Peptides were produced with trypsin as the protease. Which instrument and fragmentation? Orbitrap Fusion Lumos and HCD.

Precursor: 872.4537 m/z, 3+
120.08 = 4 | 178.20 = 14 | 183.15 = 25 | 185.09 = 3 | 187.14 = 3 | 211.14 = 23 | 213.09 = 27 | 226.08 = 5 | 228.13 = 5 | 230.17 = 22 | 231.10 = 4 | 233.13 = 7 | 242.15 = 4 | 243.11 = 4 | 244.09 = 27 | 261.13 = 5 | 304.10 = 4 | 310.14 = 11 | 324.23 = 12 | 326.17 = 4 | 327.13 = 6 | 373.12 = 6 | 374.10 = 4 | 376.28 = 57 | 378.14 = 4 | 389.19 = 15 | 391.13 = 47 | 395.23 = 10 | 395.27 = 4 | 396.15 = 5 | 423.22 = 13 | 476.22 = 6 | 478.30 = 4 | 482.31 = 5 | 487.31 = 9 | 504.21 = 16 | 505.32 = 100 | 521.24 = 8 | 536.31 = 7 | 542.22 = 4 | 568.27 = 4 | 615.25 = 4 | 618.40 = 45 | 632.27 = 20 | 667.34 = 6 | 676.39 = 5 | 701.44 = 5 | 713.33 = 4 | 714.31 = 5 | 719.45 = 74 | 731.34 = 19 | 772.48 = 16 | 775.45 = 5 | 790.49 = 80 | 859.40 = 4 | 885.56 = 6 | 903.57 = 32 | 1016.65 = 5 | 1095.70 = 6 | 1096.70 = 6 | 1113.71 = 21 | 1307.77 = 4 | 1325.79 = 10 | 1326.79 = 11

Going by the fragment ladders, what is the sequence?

Precursor neutral mass is 2614.339 Da (m/z 872.4537, charge state 3+).

Stepping through the y ions from the C-terminus, beginning from water plus a proton (19.018):
y1 376.28: +357.26 = K(+229.16)
y2 505.32: +129.04 = E
y3 618.40: +113.08 = L/I
y4 719.45: +101.05 = T
y5 790.49: +71.04 = A
y6 903.57: +113.08 = L/I
y7 1016.65: +113.08 = L/I
y8 1113.71: +97.06 = P
y10 1325.79: +212.08 = a gap, perhaps D + P
From the final y ion to the full peptide (MH+): 1289.56 = a stretch of undetermined residues

b ladder (N-terminus first), start = proton (1.007):
b2 244.09: +243.08 = a gap, perhaps D + Q, or E + N, or G + W
b3 391.13: +147.04 = M(+15.99)
b4 504.21: +113.08 = L/I
b5 632.27: +128.06 = Q
b6 731.34: +99.07 = V
b7 859.40: +128.06 = Q

b 859.40 plus y 1325.79 differs from the neutral mass plus two protons by 431.16 = a stretch of undetermined residues

Combined: [gap 243.08]M(ox)LQVQ[gap 431.16][gap 212.08]PLLATLEK(tmt). These steps give only the mass of each gap. I and L are not distinguished.

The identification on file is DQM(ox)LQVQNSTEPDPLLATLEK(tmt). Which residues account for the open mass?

DQ weighs 243.086, for the gap of 243.08.
NSTE weighs 431.165, for the gap of 431.16.
PD weighs 212.080, for the gap of 212.08.
Its calculated mass is 2614.336 Da, and the precursor gives 2614.339.

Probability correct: 99%
Peak assignments: {"int PL-CO": 183.15, "int PD-CO": 185.09, "int PL": 211.14, "int PD": 213.09, "b2-H2O+": 226.08, "int QV": 228.13, "tag ion": 230.17, "int TE": 231.10, "int M(ox)L-CO": 233.13, "int LQ": 242.15, "int QN": 243.11, "b2+": 244.09, "int M(ox)L": 261.13, "int PDP": 310.14, "int PLL": 324.23, "int DPL": 326.17, "b3-CH4SO+": 327.13, "b3-H2O+": 373.12, "b3-NH3+": 374.10, "y1+": 376.28, "int QM(ox)L": 389.19, "b3+": 391.13, "int PLLA": 395.27, "int PDPL": 423.22, "a4+": 476.22, "y2-H2O+": 487.31, "b4+": 504.21, "y2+": 505.32, "int PDPLL": 536.31, "b5-CH4SO+": 568.27, "b5-NH3+": 615.25, "y3+": 618.40, "b5+": 632.27, "b6-CH4SO+": 667.34, "y4-H2O+": 701.44, "b6-H2O+": 713.33, "b6-NH3+": 714.31, "y4+": 719.45, "b6+": 731.34, "y5-H2O+": 772.48, "y5+": 790.49, "b7+": 859.40, "y6-H2O+": 885.56, "y6+": 903.57, "y7+": 1016.65, "y8-H2O+": 1095.70, "y8-H2O+ M+1": 1096.70, "y8+": 1113.71, "y10-H2O+": 1307.77, "y10+": 1325.79, "y10+ M+1": 1326.79}